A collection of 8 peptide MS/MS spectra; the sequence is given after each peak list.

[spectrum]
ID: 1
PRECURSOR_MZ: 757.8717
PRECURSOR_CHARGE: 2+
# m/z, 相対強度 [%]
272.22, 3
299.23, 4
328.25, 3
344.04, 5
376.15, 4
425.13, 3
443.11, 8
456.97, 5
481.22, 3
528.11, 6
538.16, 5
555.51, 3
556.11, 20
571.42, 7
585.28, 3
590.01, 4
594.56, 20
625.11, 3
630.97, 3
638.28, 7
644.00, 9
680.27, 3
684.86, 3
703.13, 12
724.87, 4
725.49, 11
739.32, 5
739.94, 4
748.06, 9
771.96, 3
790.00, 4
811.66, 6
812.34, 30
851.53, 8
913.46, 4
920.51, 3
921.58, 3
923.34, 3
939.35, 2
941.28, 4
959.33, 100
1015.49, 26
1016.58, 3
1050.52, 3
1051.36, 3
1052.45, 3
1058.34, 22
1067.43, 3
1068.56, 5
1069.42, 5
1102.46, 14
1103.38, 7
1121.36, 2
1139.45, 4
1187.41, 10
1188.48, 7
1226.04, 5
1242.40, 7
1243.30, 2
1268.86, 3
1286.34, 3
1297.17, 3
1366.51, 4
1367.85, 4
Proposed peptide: LDDLVFSSDFSAAK [0.99]
Modified residues: none; Bond coverage: 8 of 13; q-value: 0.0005; Precursor neutral mass: 1513.729 Da
Peak assignments:
376.15,y4
638.28,y6 +DF
725.49,y7 +S
812.34,y8 +S
959.33,y9 +F
1058.34,y10 +V
644.00,y12^2+ +DL
344.04,b3 +LDD
556.11,b5 +LV
703.13,b6 +F
1139.45,b10
941.28,y9-H2O
538.16,b5-H2O
1121.36,b10-H2O
528.11,a5

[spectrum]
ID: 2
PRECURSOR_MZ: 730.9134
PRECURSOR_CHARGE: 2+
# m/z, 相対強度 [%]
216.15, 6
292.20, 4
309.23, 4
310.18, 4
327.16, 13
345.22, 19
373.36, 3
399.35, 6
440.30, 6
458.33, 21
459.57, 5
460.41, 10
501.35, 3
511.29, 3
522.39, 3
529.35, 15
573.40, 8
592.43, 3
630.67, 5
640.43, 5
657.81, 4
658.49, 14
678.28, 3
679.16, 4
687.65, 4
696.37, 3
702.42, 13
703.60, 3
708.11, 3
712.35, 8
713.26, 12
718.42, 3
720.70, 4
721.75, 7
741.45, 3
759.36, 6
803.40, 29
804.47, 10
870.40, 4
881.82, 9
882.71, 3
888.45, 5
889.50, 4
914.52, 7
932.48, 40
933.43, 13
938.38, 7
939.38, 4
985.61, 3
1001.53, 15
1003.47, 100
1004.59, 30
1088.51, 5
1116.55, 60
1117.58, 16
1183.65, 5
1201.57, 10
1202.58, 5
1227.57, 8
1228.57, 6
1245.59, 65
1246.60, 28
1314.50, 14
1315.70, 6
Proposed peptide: SKEIAETEISLLK [0.99]
Modified residues: none; Bond coverage: 11 of 12; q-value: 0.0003; Precursor neutral mass: 1459.812 Da
Peak assignments:
373.36,y3 +LLK
460.41,y4 +S
573.40,y5 +I
702.42,y6 +E
803.40,y7 +T
932.48,y8 +E
1003.47,y9 +A
1116.55,y10 +I
1245.59,y11 +E
216.15,b2 +SK
345.22,b3 +E
458.33,b4 +I
529.35,b5 +A
658.49,b6 +E
759.36,b7 +T
888.45,b8 +E
1001.53,b9 +I
1088.51,b10 +S
1201.57,b11 +L
1314.50,b12 +L
914.52,y8-H2O
985.61,y9-H2O
1227.57,y11-H2O
327.16,b3-H2O
440.30,b4-H2O
511.29,b5-H2O
640.43,b6-H2O
741.45,b7-H2O
870.40,b8-H2O
1183.65,b11-H2O
703.60,y6 13C
804.47,y7 13C
889.50,b8 13C
933.43,y8 13C
1004.59,y9 13C
1117.58,y10 13C
1202.58,b11 13C
1246.60,y11 13C

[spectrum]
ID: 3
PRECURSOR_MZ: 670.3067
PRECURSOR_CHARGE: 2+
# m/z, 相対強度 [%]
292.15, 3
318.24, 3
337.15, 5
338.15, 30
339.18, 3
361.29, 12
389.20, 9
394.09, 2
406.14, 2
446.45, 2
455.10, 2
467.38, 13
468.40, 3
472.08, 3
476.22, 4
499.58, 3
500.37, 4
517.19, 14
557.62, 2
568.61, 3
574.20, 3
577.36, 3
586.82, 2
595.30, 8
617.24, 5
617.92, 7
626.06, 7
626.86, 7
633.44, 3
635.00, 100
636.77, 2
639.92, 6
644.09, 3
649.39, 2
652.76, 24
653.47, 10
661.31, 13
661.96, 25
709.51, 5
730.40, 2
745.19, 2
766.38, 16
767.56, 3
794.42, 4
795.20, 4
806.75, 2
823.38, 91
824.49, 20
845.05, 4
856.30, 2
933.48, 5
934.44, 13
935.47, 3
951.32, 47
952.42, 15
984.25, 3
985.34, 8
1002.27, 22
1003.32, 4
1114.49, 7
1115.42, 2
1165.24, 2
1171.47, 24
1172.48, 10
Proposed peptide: APGYQGGNQEYR [0.99]
Modified residues: none; Bond coverage: 8 of 11; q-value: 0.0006; Precursor neutral mass: 1338.599 Da
Peak assignments:
338.15,y2 +YR
595.30,y4 +QE
766.38,y6 +GN
823.38,y7 +G
951.32,y8 +Q
476.22,y8^2+
1114.49,y9 +Y
1171.47,y10 +G
635.00,y11^2+ +P
389.20,b4
517.19,b5 +Q
574.20,b6 +G
745.19,b8 +GN
933.48,y8-H2O
934.44,y8-NH3
856.30,b9-NH3
985.34,b10-NH3
361.29,a4
467.38,y8-H2O^2+ or y3
661.31,p-H2O^2+
767.56,y6 13C
824.49,y7 13C
935.47,y8-NH3 13C
952.42,y8 13C
1115.42,y9 13C
1172.48,y10 13C

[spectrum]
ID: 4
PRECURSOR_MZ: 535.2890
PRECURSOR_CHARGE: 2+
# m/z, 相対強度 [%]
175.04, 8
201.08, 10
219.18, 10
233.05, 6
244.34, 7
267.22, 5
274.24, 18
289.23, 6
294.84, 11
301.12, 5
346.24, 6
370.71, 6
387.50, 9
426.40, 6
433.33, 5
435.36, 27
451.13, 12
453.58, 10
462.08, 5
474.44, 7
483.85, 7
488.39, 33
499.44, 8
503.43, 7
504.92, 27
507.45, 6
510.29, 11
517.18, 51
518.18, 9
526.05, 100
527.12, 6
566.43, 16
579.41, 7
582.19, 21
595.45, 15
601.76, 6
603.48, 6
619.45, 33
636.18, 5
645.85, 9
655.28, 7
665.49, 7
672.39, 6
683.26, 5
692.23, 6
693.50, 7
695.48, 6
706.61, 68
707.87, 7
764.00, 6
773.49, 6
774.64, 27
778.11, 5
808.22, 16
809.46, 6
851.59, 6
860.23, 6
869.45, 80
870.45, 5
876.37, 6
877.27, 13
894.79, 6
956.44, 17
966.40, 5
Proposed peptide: LSYSMTLVR [0.99]
Modified residues: none; Bond coverage: 8 of 8; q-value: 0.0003; Precursor neutral mass: 1068.563 Da
Peak assignments:
175.04,y1 +R
274.24,y2 +V
387.50,y3 +L
488.39,y4 +T
619.45,y5 +M
706.61,y6 +S
869.45,y7 +Y
435.36,y7^2+
956.44,y8 +S
201.08,b2 +LS
451.13,b4 +YS
582.19,b5 +M
683.26,b6 +T
851.59,y7-H2O
346.24,b3-H2O
433.33,b4-H2O
526.05,p-H2O^2+
870.45,y7 13C

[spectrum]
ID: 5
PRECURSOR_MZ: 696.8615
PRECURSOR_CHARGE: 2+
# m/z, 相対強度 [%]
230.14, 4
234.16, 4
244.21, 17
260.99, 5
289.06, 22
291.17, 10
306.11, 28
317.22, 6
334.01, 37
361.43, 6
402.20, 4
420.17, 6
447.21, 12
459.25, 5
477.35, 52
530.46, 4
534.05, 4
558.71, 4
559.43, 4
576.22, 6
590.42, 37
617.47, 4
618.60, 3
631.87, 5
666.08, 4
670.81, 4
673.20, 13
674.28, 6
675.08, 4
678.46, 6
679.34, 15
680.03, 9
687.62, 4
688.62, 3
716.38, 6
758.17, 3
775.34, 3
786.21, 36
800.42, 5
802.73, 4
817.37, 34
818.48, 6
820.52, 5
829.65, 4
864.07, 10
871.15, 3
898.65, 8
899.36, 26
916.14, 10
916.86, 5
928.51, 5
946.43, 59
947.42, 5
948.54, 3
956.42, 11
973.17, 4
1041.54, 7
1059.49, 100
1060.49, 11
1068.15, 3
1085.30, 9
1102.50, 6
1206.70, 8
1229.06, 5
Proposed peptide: WFIENLLGEGSK [0.99]
Modified residues: none; Bond coverage: 9 of 11; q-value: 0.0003; Precursor neutral mass: 1391.708 Da
Peak assignments:
234.16,y2 +SK
291.17,y3 +G
420.17,y4 +E
477.35,y5 +G
590.42,y6 +L
817.37,y8 +NL
946.43,y9 +E
1059.49,y10 +I
530.46,y10^2+
1206.70,y11 +F
334.01,b2 +WF
447.21,b3 +I
576.22,b4 +E
1102.50,b9
402.20,y4-H2O
459.25,y5-H2O
800.42,y8-NH3
928.51,y9-H2O
1041.54,y10-H2O
673.20,b5-NH3
899.36,b7-NH3
956.42,b8-NH3
1085.30,b9-NH3
306.11,a2
775.34,a6
674.28,b5-NH3 13C
818.48,y8 13C
947.42,y9 13C
1060.49,y10 13C

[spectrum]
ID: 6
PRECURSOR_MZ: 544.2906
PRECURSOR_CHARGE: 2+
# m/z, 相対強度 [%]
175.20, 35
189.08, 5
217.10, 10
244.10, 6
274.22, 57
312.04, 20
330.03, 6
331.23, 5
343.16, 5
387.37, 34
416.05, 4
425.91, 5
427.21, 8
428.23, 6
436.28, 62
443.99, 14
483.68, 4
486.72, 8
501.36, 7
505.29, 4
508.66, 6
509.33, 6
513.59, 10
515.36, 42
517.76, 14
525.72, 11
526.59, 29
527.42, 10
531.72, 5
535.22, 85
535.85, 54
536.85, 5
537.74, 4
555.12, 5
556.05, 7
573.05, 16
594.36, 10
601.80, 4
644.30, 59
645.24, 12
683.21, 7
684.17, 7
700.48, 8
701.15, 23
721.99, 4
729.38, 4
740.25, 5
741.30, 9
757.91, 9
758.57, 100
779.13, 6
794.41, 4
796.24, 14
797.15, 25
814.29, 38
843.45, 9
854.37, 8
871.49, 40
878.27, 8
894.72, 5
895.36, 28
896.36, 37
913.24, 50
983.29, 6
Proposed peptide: DTLNEQIVR [0.99]
Modified residues: none; Bond coverage: 8 of 8; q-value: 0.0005; Precursor neutral mass: 1086.567 Da
Peak assignments:
175.20,y1 +R
274.22,y2 +V
387.37,y3 +I
515.36,y4 +Q
644.30,y5 +E
758.57,y6 +N
871.49,y7 +L
436.28,y7^2+
486.72,y8^2+ +T
217.10,b2 +DT
330.03,b3 +L
443.99,b4 +N
573.05,b5 +E
701.15,b6 +Q
814.29,b7 +I
913.24,b8 +V
740.25,y6-H2O
741.30,y6-NH3
854.37,y7-NH3
312.04,b3-H2O
555.12,b5-H2O
556.05,b5-NH3
683.21,b6-H2O
796.24,b7-H2O
895.36,b8-H2O
189.08,a2
535.22,p-H2O^2+
645.24,y5 13C

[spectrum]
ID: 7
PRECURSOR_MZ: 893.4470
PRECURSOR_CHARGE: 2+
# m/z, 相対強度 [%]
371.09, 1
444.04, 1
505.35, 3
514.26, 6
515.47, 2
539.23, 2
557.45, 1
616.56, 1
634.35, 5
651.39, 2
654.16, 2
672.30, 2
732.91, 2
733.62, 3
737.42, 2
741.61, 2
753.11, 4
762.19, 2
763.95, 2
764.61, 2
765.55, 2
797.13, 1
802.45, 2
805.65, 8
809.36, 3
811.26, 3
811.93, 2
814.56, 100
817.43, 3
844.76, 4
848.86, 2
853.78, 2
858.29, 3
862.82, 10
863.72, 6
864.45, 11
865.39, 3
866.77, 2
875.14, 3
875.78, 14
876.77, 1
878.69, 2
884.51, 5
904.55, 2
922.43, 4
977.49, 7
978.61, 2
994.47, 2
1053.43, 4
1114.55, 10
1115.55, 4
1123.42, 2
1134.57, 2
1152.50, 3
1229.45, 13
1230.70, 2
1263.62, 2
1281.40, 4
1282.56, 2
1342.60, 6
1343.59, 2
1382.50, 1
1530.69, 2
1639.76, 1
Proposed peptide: ASPGMLDHIMVETTGVK [0.99]
Modified residues: none; Bond coverage: 12 of 16; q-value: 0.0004; Precursor neutral mass: 1784.879 Da
Peak assignments:
505.35,y5
634.35,y6 +E
864.45,y8 +MV
977.49,y9 +I
1114.55,y10 +H
1229.45,y11 +D
1342.60,y12 +L
737.42,y13^2+ +M
1530.69,y14 +G
814.56,y15^2+ +P
672.30,b7
809.36,b8 +H
922.43,b9 +I
1053.43,b10 +M
1152.50,b11 +V
1639.76,b16
805.65,y15-H2O^2+
539.23,b6-H2O
1134.57,b11-H2O
1263.62,b12-H2O
884.51,p-H2O^2+
865.39,y8 13C
978.61,y9 13C
1115.55,y10 13C
1343.59,y12 13C

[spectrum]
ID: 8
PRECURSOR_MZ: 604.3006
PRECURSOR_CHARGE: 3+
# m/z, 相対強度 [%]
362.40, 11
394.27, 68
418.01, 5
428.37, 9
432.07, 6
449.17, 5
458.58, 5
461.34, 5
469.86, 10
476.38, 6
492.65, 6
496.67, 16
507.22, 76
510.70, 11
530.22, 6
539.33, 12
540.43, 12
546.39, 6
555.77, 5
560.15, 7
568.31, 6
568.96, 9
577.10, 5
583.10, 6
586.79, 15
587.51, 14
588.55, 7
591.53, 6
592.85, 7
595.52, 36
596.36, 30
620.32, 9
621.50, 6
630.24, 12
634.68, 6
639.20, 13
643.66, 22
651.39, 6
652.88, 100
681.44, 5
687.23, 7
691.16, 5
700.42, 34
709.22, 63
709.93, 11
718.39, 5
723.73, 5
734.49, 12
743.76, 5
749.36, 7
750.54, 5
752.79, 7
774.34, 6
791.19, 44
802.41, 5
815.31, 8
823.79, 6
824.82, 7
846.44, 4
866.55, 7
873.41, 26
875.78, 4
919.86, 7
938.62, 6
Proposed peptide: TLHDTFSAFGNILSC(+57.02)K [0.99]
Modified residues: carbamidomethylation on C15; Bond coverage: 8 of 15; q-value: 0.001; Precursor neutral mass: 1809.880 Da
Peak assignments:
394.27,y3 +SC(+57.02)K
507.22,y4 +L
620.32,y5 +I
734.49,y6 +N
791.19,y7 +G
469.86,y8^2+ +F
568.31,b5
802.41,b7 +FS
873.41,b8 +A
510.70,b9^2+ +F
539.33,b10^2+ +G
652.88,b12^2+ +NI
709.22,b13^2+ +L
428.37,b8-H2O^2+
587.51,b11-H2O^2+
700.42,b13-H2O^2+

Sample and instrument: Derived from Oryza sativa. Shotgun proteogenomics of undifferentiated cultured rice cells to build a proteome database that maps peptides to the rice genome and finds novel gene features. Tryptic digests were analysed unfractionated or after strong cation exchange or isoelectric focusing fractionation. Tryptic digests of cultured rice cell proteins, optionally fractionated by SCX or IEF; nanoLC-MS/MS on an LTQ Orbitrap hybrid ion trap-orbitrap. For digestion, trypsin was used. The measurements were made on LTQ Orbitrap. Fragment m/z values are accurate only to about 0.5.